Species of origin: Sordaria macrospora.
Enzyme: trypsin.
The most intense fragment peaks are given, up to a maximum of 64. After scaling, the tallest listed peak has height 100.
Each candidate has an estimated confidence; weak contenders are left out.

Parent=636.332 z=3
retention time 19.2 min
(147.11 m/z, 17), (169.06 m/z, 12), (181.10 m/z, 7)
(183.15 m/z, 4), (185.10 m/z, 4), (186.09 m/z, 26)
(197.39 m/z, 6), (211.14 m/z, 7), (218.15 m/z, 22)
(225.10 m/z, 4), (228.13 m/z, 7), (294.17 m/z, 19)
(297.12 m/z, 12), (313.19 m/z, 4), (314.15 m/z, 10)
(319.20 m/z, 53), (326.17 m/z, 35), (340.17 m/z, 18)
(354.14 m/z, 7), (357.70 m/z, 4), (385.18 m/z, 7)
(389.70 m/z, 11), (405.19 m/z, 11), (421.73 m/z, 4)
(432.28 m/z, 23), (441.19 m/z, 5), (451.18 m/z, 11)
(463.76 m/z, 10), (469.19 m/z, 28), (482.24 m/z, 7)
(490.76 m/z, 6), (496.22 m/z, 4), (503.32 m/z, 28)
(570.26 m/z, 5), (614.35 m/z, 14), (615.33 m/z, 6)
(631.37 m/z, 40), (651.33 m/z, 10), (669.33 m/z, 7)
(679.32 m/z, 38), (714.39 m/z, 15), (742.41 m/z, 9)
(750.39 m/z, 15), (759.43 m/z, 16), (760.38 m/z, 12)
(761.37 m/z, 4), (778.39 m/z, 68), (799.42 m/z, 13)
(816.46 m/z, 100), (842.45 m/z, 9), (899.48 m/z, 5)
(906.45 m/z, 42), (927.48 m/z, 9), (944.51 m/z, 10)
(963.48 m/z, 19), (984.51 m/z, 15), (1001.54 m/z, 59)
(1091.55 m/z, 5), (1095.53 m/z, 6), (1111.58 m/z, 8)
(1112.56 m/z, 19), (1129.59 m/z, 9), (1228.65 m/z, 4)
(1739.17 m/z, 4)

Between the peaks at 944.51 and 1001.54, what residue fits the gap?
gap=57.03; residue=glycine (G); residue mass=57.02

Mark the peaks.
y1 +K = 147.11, y2 +A = 218.15, y3 +T = 319.20, y4 +I = 432.28, y5 +A = 503.32, y6 +Q = 631.37, y7 +Q = 759.43, y8 +G = 816.46, y9 +Q = 944.51, y10 +G = 1001.54, y11 +Q = 1129.59, y12 +V = 1228.65, b4 = 469.19, b6 +PL = 679.32, b6^2 = 340.17, b7 +V = 778.39, b7^2 = 389.70, b8 +Q = 906.45, b9 +G = 963.48, b9^2 = 482.24, y6-17 = 614.35, y7-17 = 742.41, y8-17 = 799.42, y9-17 = 927.48, y9-18^2 = 463.76, y10-17 = 984.51, y11-18 = 1111.58, y11-17 = 1112.56, b2-64 = 181.10, b4-64 = 405.19, b4-18 = 451.18, b6-64 = 615.33, b7-64 = 714.39, b7-18 = 760.38, b8-64 = 842.45, b9-64 = 899.48, a4 = 441.19, a6 = 651.33, a7 = 750.39, internal PL-28 = 183.15, internal QG = 186.09, internal PL = 211.14, internal SH = 225.10, internal VQ = 228.13, internal QAI = 313.19, internal QGQ = 314.15, internal GQQA = 385.18

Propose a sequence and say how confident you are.
M[Oxidation]PSHPLVQGQGQQAITAK - 99%

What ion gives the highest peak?
It is y8 at m/z 816.46: the last 8 residues (GQQAITAK), charge 1+.

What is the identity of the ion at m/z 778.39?
At m/z 778.39 the ion is b7, which denotes the first 7 residues (MPSHPLV), charge 1+.

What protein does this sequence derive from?
Conserved oligomeric Golgi complex subunit 5 (SMACR_07579, A0A8S9A316), residues 339 to 356.

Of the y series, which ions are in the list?
y1, y2, y3, y4, y5, y6, y7, y8, y9, y10, y11 and y12.